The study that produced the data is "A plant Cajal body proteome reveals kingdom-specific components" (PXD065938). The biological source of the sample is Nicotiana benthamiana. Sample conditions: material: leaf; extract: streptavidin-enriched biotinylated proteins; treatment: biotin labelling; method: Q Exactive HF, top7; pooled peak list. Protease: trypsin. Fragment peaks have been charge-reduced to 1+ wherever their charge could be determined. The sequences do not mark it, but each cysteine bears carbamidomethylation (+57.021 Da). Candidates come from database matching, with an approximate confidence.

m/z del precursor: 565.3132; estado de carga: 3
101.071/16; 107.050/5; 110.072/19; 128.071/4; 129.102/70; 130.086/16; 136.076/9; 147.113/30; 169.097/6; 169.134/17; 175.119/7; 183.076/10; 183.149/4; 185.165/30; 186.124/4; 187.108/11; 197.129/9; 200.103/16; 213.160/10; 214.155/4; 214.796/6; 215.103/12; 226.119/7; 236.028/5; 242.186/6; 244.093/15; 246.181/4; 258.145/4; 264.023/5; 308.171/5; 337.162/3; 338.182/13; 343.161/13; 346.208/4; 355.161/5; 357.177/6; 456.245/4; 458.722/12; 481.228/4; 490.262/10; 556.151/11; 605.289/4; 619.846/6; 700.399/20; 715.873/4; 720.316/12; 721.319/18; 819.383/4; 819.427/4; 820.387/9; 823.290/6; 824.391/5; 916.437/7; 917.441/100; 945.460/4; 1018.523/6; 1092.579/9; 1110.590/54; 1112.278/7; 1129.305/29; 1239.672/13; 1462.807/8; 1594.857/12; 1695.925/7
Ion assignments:
| m/z | ion |
|---|---|
| 129.10 | y1-H2O+ |
| 1110.59 | y11+ |
| 147.11 | y1+ |
| 110.07 | immonium H |
| 101.07 | immonium Q |
| 130.09 | y1-NH3+ |
| 343.16 | b3+ |
| 215.10 | b2+ |
| 1594.86 | y15+ |
| 187.11 | a2+ |
| 1092.58 | y11-H2O+ |
| 1462.81 | y14-NH3+ |
| 357.18 | internal DQL |
| 619.85 | y12++ |
| 246.18 | y2+ |
| 456.25 | b4+ |
| 715.87 | b14-H2O++ |
Rank 1: VDQLKPGTSGHNLTVK - fairly confident
Mods: none
Theoretical neutral mass: 1692.9159 Da
Mass error: +1.1 ppm
Share of listed intensity explained: 37%
Bonds covered: 7 of 15
Measured neutral mass: 1692.918 Da